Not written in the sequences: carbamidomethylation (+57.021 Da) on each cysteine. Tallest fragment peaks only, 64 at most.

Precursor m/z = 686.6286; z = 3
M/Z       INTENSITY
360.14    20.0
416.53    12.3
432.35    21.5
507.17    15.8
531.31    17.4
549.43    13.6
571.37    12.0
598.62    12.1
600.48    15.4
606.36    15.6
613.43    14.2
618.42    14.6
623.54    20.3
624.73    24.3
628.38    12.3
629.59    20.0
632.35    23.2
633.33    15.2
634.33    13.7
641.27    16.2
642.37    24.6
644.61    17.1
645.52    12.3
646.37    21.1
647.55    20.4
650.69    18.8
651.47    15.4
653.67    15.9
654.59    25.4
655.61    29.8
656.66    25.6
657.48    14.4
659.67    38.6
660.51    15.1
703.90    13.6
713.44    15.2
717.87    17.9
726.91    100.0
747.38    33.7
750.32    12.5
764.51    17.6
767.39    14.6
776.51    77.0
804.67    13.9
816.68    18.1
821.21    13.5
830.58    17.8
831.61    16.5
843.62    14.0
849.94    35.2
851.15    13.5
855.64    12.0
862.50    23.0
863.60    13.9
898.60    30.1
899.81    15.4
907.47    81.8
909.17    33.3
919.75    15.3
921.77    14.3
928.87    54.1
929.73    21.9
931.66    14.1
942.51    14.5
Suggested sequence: DEDFVGRDDFDDTDQLR (prob. 0.99)
Mods: none; Molecular formula: C85H124N24O36; Calculated mass: 2056.8610 Da; Explained intensity: 35%; Cleavages seen: 9 of 16; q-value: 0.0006; Precursor neutral mass: 2056.864 Da; Order taken from the database: D1-E2, G6-F10, D14-L16
Annotated peaks:
  531.31 y4+
  632.35 y5+
  747.38 y6+
  862.50 y7+
  726.91 y12++
  776.51 y13++
  849.94 y14++
  907.47 y15++
  360.14 b3+
  507.17 b4+
  606.36 b5+
  764.51 b13++
  942.51 b16++
  863.60 y7+ iso1

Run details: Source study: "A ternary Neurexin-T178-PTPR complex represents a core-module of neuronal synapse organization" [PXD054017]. The study's record names Mus musculus and Rattus norvegicus. The sample: material: brain membrane fraction; treatment: affinity purification with anti-NRX1-3; method: Orbitrap Elite, CID top10. Proteolytic enzyme: trypsin. The data were collected using CID fragmentation. Expect fragment mass errors of up to 0.5 m/z.